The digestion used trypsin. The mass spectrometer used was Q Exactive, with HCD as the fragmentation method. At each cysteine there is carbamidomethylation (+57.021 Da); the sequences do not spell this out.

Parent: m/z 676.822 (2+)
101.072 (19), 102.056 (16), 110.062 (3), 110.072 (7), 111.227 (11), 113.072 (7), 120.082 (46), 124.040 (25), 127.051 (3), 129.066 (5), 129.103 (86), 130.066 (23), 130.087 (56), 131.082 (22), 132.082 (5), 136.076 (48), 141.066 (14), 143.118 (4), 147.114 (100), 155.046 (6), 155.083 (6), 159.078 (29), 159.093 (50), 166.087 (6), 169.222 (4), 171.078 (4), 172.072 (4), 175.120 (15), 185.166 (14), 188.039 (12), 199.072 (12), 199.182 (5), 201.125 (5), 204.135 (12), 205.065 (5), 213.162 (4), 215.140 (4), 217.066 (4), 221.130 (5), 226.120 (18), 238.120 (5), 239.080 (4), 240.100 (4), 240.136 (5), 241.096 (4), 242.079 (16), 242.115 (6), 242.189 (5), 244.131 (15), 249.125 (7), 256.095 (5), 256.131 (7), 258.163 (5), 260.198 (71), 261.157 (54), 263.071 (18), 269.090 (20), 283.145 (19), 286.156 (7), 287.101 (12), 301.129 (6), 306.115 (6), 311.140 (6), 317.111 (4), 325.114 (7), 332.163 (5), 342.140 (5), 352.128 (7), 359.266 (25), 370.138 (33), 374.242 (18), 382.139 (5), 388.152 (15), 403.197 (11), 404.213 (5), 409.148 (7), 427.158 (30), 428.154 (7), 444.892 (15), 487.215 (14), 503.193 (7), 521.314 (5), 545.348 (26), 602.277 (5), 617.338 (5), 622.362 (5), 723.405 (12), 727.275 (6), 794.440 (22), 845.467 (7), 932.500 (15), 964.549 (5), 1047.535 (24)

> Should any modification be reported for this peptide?
Yes, list oxidation on M3.

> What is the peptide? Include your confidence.
TGM[Oxidation]DSNWWVLK (confidence 0.99)

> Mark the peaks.
y1-18 129.103; y1-17 130.087; a2 131.082; b2-18 141.066; y1 147.114; b2 159.078; imm W 159.093; b3-64 242.115; y2-18 242.189; y2 260.198; b3 306.115; int(DSN) 317.111; y3 359.266; int(NWW) 487.215; int(DSNW) 503.193; y4 545.348; y6 845.467; y7 932.500; y8 1047.535